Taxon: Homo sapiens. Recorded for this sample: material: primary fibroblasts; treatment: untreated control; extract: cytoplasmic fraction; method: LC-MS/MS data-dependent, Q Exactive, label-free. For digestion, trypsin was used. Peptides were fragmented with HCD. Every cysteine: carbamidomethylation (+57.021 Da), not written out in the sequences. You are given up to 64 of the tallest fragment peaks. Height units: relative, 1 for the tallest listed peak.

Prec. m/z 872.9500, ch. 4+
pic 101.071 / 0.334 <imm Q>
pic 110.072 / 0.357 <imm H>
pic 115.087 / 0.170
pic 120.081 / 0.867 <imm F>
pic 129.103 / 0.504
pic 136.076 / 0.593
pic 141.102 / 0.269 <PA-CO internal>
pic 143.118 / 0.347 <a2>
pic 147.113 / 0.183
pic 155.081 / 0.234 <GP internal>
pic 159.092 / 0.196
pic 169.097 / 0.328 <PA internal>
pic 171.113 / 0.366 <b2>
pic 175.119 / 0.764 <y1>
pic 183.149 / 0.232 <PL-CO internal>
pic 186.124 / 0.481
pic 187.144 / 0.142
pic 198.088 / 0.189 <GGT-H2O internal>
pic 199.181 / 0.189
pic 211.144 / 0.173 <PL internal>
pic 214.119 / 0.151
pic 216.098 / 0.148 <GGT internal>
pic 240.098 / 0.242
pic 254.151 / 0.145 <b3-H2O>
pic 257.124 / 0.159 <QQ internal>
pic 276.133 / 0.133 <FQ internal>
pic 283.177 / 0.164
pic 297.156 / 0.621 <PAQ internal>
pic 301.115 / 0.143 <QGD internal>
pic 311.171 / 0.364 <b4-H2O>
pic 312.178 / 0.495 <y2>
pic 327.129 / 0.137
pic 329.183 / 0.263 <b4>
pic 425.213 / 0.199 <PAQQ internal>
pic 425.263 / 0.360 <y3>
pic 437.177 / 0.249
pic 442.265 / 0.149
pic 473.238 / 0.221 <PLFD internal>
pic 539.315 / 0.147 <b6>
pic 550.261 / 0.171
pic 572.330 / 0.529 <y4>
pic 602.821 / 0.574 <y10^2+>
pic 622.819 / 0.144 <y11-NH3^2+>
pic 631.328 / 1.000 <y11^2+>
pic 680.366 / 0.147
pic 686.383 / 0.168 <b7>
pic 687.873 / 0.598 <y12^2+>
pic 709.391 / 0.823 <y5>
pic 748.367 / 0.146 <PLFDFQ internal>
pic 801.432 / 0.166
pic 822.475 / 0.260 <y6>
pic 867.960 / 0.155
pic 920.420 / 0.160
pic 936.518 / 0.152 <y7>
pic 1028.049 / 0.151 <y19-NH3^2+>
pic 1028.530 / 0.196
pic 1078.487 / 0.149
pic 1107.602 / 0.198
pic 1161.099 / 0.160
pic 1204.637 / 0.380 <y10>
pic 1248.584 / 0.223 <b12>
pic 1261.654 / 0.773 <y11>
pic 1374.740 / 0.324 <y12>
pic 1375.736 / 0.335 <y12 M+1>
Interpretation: AVTGPLFDFQGDPAQQGGTLILGPGNNIHFIHR selected as M+1 (confidence 30%); else AVTGPLFDFQGDPAQQ[Deamidated]GGTLILGPGNNIHFIHR (confidence 25%); else AVTGPLFDFQGDPAQ[Deamidated]QGGTLILGPGNNIHFIHR (confidence 25%); else AVTGPLFDFQ[Deamidated]GDPAQQGGTLILGPGNNIHFIHR (confidence 10%)
Precursor neutral mass: 3487.771 Da (M+1 peak)